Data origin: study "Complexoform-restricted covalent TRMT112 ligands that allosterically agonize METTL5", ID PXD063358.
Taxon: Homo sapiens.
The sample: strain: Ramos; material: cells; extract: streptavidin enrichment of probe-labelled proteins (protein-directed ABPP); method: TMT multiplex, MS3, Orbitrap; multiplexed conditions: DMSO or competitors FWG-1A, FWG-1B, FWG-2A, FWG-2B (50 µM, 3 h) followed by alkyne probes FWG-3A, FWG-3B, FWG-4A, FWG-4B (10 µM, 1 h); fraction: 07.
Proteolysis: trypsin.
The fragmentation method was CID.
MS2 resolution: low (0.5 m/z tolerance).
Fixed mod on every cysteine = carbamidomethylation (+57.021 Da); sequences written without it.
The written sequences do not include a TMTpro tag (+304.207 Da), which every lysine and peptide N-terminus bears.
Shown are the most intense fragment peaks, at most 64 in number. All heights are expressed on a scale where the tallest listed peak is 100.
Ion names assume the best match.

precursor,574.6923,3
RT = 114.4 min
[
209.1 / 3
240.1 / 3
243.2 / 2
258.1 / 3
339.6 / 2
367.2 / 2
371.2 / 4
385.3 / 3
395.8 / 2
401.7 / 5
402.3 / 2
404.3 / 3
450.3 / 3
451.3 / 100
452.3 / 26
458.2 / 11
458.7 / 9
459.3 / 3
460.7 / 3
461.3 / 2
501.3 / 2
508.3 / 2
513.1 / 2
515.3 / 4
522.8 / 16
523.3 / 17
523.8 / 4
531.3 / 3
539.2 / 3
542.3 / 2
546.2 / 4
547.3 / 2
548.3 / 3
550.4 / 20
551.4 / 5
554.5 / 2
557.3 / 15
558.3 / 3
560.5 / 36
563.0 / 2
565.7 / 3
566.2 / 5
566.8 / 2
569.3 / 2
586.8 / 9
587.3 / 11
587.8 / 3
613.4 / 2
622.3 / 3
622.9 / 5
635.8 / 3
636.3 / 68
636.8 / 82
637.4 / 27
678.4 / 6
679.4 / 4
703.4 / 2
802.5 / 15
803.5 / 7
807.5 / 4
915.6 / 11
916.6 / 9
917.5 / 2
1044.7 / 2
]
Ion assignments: 451.3 is y1 +K, 550.4 is y2 +V, 678.4 is y3 +Q, 807.5 is y4 +E, 404.3 is y4 2+, 460.7 is y5 2+ +I, 703.4 is b4, 802.5 is b5 +V, 401.7 is b5 2+, 915.6 is b6 +I, 458.2 is b6 2+, 1044.7 is b7 +E, 523.3 is b7 2+, 587.3 is b8 2+ +Q, 636.8 is b9 2+ +V, 452.3 is y1 isotope, 551.4 is y2 isotope, 803.5 is b5 isotope
Likeliest peptide: IVDAVIEQVK (very high, 99%)
Chemical formula: C66[13C]14H138N14[15N]4O22
Matched intensity: 53%
Backbone bonds with an ion: 6 of 9
Protein: A-kinase anchor protein 13 (AKAP13, Q12802)
Taxon: Homo sapiens
Residues whose order the peaks leave open: I1-A4